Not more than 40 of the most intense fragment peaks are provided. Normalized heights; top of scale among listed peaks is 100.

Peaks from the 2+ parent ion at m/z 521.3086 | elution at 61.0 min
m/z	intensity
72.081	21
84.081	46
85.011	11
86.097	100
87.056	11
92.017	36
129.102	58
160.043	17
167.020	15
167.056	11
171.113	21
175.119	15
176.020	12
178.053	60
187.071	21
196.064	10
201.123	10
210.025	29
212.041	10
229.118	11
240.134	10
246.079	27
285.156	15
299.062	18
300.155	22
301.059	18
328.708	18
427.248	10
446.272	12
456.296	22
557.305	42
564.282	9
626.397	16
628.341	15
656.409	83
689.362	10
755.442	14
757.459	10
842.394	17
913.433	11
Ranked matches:
1) LGNTPITAVR - 99%
PTMs: none
Molecular formula: C45H80N14O14
Calculated monoisotopic mass: 1040.5978 Da
Mass error: +4.6 ppm
Explained intensity: 34%
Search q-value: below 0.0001
Precursor neutral mass: 1040.603 Da
Peaks accounted for: [(72.08, "imm. V"), (86.10, "imm. L/I"), (87.06, "imm. N"), (171.11, "b_2"), (175.12, "y_1"), (285.16, "b_3"), (328.71, "y_6++"), (427.25, "y_8-H2O++"), (446.27, "y_4"), (656.41, "y_6"), (757.46, "y_7")]

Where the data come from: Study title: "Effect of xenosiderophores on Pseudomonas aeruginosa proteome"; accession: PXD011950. Organism: Pseudomonas aeruginosa PAO1. Sample conditions: strain: PAO1; material: cell lysate; medium: iron-starvation medium. The sample was digested using trypsin. These spectra were measured on Q Exactive.